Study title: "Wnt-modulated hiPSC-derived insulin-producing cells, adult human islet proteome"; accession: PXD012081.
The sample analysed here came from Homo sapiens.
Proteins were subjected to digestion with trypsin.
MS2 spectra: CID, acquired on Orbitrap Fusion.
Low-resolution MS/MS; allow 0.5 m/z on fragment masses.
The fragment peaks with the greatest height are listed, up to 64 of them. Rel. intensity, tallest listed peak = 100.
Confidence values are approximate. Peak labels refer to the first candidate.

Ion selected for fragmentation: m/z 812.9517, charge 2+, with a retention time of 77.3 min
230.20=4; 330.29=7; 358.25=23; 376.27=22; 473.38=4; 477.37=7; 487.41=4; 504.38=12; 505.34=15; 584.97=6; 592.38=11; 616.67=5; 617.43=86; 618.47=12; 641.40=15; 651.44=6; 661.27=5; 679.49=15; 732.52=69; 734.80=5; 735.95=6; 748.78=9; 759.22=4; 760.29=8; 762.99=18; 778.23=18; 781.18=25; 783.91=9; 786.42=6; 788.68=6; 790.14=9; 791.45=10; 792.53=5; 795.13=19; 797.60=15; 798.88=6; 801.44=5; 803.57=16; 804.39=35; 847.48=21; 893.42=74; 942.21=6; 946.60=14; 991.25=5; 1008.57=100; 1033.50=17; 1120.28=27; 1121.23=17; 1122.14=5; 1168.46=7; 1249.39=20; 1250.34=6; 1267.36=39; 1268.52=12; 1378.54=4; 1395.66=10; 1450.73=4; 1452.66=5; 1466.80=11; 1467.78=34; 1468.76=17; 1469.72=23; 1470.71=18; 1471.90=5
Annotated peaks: 376.27 = y1, 504.38 = y2, 617.43 = y3, 732.52 = y4, 847.48 = y5, 946.60 = y6, 1033.50 = y7, 1267.36 = y9, 358.25 = b1, 505.34 = b2, 592.38 = b3, 679.49 = b4, 778.23 = b5, 893.42 = b6, 1008.57 = b7, 661.27 = b4-H2O, 760.29 = b5-H2O, 991.25 = b7-NH3, 330.29 = a1, 477.37 = a2, 651.44 = a4, 804.39 = precursor-H2O²⁺, 618.47 = y3 isotope, 1268.52 = y9 isotope
Proposed sequence: [TMT6plex]-QFSSVDDLQK[TMT6plex] - 99%
Error: +0.9 ppm
Explained intensity: 60%
Bonds covered: 9 of 9
Source protein: Zinc finger protein 423 (ZNF423, Q2M1K9)
Organism: Homo sapiens
Residues the ladder does not order: none